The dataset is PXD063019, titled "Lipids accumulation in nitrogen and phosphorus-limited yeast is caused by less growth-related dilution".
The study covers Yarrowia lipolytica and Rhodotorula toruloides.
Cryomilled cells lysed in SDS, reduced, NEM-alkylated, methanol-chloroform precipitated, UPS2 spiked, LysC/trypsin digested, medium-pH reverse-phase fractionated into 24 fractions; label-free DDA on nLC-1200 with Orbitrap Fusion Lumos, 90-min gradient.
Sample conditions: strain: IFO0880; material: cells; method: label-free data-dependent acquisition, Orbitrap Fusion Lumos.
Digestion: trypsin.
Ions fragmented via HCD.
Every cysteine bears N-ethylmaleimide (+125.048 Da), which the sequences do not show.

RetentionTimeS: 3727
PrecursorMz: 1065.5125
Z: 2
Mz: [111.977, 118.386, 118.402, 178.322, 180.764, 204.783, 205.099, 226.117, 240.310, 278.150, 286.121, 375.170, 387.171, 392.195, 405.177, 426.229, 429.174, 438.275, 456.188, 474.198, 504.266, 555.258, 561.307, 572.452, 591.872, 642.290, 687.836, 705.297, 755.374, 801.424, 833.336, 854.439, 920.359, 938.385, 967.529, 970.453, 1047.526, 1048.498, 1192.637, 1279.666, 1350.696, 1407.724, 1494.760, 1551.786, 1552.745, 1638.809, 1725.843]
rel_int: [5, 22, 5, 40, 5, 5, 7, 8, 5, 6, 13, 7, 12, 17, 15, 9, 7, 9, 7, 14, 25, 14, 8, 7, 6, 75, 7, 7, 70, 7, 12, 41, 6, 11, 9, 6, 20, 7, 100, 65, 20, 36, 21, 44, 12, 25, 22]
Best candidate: ATMTSSGSGASPQLVISYNMK, confident
PTMs: none; Elemental formula: C89H148N24O32S2; Calculated monoisotopic mass: 2129.0133 Da; Share of listed intensity explained: 73%; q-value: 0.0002
What each peak is:
226.12  PQ internal
278.15  y2
286.12  b3-H2O
375.17  y3-NH3
387.17  b4-H2O
392.20  y3
405.18  b4
474.20  b5-H2O
555.26  y4
642.29  y5
755.37  y6
833.34  b10-H2O
854.44  y7
938.39  b11
967.53  y8
1192.64  y10
1279.67  y11
1350.70  y12
1407.72  y13
1494.76  y14
1551.79  y15
1638.81  y16
1725.84  y17